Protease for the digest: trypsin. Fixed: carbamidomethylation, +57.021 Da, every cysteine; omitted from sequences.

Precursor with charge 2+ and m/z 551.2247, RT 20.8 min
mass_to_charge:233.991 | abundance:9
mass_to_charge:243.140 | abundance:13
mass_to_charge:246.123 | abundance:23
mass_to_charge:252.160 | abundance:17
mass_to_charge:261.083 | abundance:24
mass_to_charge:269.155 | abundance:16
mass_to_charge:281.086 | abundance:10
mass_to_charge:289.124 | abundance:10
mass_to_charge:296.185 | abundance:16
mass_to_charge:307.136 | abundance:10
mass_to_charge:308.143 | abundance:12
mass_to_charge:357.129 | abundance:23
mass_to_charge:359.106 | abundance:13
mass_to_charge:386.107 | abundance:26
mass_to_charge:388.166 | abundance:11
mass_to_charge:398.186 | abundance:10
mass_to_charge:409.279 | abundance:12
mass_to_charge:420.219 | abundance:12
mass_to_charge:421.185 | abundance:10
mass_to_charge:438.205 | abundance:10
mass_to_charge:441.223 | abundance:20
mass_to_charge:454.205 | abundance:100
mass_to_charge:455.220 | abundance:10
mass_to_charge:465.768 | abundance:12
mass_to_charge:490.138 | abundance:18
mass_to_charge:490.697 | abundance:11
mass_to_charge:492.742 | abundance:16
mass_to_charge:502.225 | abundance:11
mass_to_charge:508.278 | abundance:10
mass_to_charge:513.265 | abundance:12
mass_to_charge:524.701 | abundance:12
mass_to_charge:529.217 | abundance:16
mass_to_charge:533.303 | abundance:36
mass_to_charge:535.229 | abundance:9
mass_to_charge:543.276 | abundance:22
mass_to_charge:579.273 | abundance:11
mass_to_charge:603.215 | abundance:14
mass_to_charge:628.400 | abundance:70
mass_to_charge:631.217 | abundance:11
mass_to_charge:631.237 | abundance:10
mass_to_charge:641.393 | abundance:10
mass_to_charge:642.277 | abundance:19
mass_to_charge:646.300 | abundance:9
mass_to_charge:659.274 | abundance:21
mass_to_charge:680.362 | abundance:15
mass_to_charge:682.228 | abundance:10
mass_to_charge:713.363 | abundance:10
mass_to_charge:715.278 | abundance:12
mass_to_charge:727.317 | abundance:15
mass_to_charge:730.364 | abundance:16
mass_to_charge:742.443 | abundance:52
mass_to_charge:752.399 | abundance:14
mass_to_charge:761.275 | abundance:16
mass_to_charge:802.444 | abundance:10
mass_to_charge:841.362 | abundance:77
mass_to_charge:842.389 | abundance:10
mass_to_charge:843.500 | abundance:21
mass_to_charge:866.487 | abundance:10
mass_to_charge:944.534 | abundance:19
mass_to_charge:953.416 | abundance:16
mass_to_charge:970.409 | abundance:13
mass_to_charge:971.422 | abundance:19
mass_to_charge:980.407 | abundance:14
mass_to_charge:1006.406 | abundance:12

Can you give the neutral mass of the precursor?
1100.435 Da. Working: subtract the proton mass 1.00728 from the m/z, then multiply by 2.

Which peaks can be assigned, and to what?
454.205 is y(3), 841.362 is y(6), 261.083 is b(2), 357.129 is b(3)-H2O, 727.317 is y(5), 970.409 is y(7), 631.217 is b(5)-NH3, 421.185 is y(6)++, 307.136 is y(2), 535.229 is NCIF internal

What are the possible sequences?
MENCIFCK - 95%